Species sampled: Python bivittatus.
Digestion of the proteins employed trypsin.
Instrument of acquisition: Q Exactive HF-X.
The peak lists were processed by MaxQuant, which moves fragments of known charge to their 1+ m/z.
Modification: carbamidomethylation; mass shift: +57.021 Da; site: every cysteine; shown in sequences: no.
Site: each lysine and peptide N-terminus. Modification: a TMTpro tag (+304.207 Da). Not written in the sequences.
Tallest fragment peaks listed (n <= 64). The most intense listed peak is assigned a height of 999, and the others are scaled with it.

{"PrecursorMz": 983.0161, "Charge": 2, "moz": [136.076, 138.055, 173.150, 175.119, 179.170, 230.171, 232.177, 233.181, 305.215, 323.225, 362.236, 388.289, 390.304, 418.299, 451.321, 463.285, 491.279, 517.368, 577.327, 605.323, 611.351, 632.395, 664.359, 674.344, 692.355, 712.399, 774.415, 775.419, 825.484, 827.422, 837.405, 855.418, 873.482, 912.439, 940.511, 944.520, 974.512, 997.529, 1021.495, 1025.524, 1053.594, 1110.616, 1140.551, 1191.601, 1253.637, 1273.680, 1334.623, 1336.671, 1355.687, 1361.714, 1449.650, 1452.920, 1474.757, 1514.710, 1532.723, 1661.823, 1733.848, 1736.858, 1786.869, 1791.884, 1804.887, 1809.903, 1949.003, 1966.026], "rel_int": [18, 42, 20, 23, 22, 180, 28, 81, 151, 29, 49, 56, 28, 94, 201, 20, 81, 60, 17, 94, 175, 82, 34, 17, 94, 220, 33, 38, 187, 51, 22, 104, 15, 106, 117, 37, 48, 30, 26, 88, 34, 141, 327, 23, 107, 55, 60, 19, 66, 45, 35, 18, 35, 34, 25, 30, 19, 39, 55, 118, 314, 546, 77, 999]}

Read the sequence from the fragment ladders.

The precursor ion (m/z 983.0161, charge 2+) has a neutral mass of 1964.018 Da.

Reading the y ions from the C-terminus, with water plus a proton (19.018) as the start:
y1 451.321: +432.303 = K(+304.21)
y2 611.351: +160.030 = C(+57.02)
y3 712.399: +101.048 = T
y4 825.484: +113.085 = L/I
y5 940.511: +115.027 = D
y6 1053.594: +113.083 = L/I
y7 1110.616: +57.022 = G
y8 1273.680: +163.064 = Y
y10 1474.757: +201.077 = tentatively N + S, order unknown
Gap from the last y ion to MH+: 490.27 = tentatively W, or A + D, or E + G, after taking off the terminal +304.21, order unknown

For the b series, read from the N-terminus and start from a proton (1.007):
b1 362.236: +361.229 = G with the terminal +304.21
b2 491.279: +129.043 = E
b3 605.323: +114.044 = N
b4 692.355: +87.032 = S
b5 855.418: +163.063 = Y
b6 912.439: +57.021 = G
b7 1025.524: +113.085 = L/I
b8 1140.551: +115.027 = D
b9 1253.637: +113.086 = L/I
b11 1514.710: +261.073 = tentatively C(+57.02) + T, or M(+15.99) + N, order unknown
Difference between MH+ less water and the last b ion: 432.30 = K(+304.21)

This spectrum was matched to GENSYGLDITCK, which has a computed mass of 1964.017 Da. The steps do not tell L from I, so the letters chosen there are not shown by the ladders.

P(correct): 0.99
Annotated peaks: 451.321 -> y1; 611.351 -> y2; 712.399 -> y3; 825.484 -> y4; 940.511 -> y5; 1053.594 -> y6; 1110.616 -> y7; 1273.680 -> y8; 1474.757 -> y10; 362.236 -> b1; 491.279 -> b2; 605.323 -> b3; 692.355 -> b4; 855.418 -> b5; 912.439 -> b6; 1025.524 -> b7; 1140.551 -> b8; 1253.637 -> b9; 1514.710 -> b11; 674.344 -> b4-H2O; 837.405 -> b5-H2O; 1336.671 -> b10-H2O; 463.285 -> a2; 577.327 -> a3; 664.359 -> a4; 827.422 -> a5; 997.529 -> a7; 974.512 -> precursor-NH3 2+; 136.076 -> imm(Y); 305.215 -> whole tag